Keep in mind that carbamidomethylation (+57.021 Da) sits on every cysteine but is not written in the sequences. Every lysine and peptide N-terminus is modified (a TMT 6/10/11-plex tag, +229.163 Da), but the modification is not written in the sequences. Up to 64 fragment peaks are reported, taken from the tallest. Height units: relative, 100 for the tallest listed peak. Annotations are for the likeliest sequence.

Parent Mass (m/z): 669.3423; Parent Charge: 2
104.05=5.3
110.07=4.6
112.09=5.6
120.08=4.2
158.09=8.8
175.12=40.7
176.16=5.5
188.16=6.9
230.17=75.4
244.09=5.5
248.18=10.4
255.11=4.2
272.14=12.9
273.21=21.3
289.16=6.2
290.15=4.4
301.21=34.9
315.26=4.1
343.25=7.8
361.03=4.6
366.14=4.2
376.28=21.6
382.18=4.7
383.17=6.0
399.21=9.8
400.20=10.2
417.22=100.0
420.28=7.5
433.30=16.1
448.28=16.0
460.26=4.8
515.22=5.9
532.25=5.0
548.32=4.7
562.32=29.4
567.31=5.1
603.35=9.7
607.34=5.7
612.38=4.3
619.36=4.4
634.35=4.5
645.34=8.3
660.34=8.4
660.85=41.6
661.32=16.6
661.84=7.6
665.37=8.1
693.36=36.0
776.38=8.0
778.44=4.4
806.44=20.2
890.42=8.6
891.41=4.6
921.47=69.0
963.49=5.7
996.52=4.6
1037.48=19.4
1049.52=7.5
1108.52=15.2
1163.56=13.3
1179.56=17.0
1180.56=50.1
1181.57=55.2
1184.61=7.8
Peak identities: [(175.12, "y1"), (289.16, "y2"), (417.22, "y3"), (532.25, "y4"), (645.34, "y5"), (776.38, "y6"), (890.42, "y7"), (1037.48, "y8"), (301.21, "b1"), (448.28, "b2"), (562.32, "b3"), (693.36, "b4"), (806.44, "b5"), (921.47, "b6"), (1049.52, "b7"), (1163.56, "b8"), (158.09, "y1-17"), (272.14, "y2-17"), (399.21, "y3-18"), (400.20, "y3-17"), (515.22, "y4-17"), (273.21, "a1"), (420.28, "a2"), (665.37, "a4"), (660.34, "precursor-18^2"), (244.09, "int DQ"), (104.05, "imm(M)"), (112.09, "imm(R-17)"), (120.08, "imm(F)"), (230.17, "intact tag")]
Potential peptides:
#1 AFNMIDQNR: high, 99%
Formula: C54[13C]4H93N16[15N]O17S
Error: -4.5 ppm
Bond coverage: 8 of 8
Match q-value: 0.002
Specificity: one end was not made by the enzyme
Stretches of unproven order: none

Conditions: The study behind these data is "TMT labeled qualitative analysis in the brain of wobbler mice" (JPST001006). The sample was sourced from Mus musculus. Proteins were cut into peptides with trypsin. Acquired on Q Exactive.